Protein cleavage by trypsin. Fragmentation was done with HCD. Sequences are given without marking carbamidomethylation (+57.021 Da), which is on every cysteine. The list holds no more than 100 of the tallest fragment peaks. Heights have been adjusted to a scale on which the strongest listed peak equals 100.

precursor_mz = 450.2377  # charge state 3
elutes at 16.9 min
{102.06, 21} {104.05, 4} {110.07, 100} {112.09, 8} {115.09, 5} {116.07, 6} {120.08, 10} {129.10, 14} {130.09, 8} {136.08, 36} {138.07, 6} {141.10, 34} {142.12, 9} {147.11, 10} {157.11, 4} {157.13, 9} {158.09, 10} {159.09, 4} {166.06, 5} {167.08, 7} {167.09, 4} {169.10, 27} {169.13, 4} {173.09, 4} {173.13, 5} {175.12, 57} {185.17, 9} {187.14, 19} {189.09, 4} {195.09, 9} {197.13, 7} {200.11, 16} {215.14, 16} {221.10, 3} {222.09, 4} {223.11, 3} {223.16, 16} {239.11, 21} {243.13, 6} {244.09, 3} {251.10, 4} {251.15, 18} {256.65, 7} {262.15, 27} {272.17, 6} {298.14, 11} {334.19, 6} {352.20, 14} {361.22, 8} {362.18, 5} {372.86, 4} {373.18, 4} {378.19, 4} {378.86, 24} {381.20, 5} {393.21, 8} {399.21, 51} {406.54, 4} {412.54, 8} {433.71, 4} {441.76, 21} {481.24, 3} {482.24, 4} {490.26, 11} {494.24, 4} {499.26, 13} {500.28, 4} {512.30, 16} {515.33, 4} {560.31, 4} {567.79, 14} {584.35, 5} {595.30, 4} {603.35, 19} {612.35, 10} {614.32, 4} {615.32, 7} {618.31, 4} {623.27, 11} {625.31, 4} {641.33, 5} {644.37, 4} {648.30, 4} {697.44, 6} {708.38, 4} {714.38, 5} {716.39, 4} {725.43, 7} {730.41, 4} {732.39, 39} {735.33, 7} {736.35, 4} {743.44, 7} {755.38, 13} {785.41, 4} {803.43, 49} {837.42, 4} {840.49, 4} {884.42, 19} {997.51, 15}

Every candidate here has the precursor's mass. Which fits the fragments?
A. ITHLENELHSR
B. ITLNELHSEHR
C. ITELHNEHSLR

A; ITHLENELHSR. Ion matches (b and y): 18 for A, 4 for B and 11 for C.

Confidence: 0.99
Peak identities:
102.06	imm E
110.07	imm H
112.09	imm R-NH3
157.11	y1-H2O
158.09	y1-NH3
175.12	y1
187.14	a2
197.13	b2-H2O
200.11	y3 2+
215.14	b2
256.65	y4 2+
262.15	y2
334.19	b3-H2O
352.20	b3
378.19	y6 2+
378.86	y9 3+
381.20	y3-H2O
399.21	y3
412.54	y10 3+
433.71	y7-H2O 2+
481.24	int. THLE
494.24	int. HLEN
499.26	y8 2+
512.30	y4
567.79	y9 2+
618.31	y10 2+
641.33	y5
708.38	b6
755.38	y6
837.42	b7
884.42	y7
997.51	y8
Likely co-fragmented peptide: RVENLLR (2+, m/z 450.28): y4 515.33, b5 612.35, y5 644.37, b6 725.43, y6 743.44